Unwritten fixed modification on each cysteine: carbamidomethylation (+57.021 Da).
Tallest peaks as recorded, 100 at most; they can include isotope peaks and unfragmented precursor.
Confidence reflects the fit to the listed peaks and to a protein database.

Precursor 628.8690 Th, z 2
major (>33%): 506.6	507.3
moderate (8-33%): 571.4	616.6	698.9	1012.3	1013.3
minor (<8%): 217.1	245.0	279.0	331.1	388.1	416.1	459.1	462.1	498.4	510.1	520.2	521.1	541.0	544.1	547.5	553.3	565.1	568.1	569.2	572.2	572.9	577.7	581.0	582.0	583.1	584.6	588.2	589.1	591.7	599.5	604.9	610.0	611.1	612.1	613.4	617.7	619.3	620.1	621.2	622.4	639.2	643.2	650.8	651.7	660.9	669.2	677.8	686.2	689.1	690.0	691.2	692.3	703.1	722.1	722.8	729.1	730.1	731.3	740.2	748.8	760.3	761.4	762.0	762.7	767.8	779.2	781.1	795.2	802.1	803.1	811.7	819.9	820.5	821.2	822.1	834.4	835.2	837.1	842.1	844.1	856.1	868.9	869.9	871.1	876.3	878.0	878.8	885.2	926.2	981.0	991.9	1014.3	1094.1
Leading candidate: LMPLLTEAGALK - very high, 99%
Modified residues: none | Formula: C57H101N13O16S | Bond coverage: 5 of 11 | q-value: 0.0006 | Precursor neutral mass: 1255.723 Da | Residues the ladder does not order: L1-M2, P3-L5, G9-K12
Annotated peaks:
y4: 388.1
y5: 459.1
y6: 588.2
y7: 689.1
y10: 1012.3
y10(2+): 506.6
b2: 245.0
b5: 568.1
b6: 669.2
a2: 217.1
y10 13C: 1013.3

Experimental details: Enzyme used for proteolysis: trypsin. Peptide fragmentation: CID. Fragments were measured at unit resolution, so match them within 0.5 m/z.